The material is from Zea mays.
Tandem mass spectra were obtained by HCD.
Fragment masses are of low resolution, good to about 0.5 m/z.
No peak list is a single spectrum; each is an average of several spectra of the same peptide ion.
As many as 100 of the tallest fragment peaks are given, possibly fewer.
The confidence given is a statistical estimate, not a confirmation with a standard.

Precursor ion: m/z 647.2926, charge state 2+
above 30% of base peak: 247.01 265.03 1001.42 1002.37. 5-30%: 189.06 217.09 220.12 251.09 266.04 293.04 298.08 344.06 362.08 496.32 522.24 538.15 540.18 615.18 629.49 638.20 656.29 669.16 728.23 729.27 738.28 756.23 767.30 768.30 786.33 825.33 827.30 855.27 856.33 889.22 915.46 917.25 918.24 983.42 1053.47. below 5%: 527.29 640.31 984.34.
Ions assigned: 265.03: a2, 293.04: b2, 362.08: b3-H2O, 496.32: y4, 638.20: b5, 656.29: y5, 767.30: y6-H2O, 768.30: y6-NH3, 917.25: b7-H2O, 918.24: b7-H2O+i, 983.42: y8-H2O, 1001.42: y8, 1002.37: y8+i
Rank 1: EYSEEC[Carbamidomethyl]HLVK
Probability: 0.90
Modifications: carbamidomethylation on C6
Formula: C55H84N14O20S
Calculated mass: 1292.5707 Da
Share of listed intensity explained: 49%
Backbone bonds with an ion: 3 of 9
Order taken from the database: E1-Y2, S3-E5, H7-K10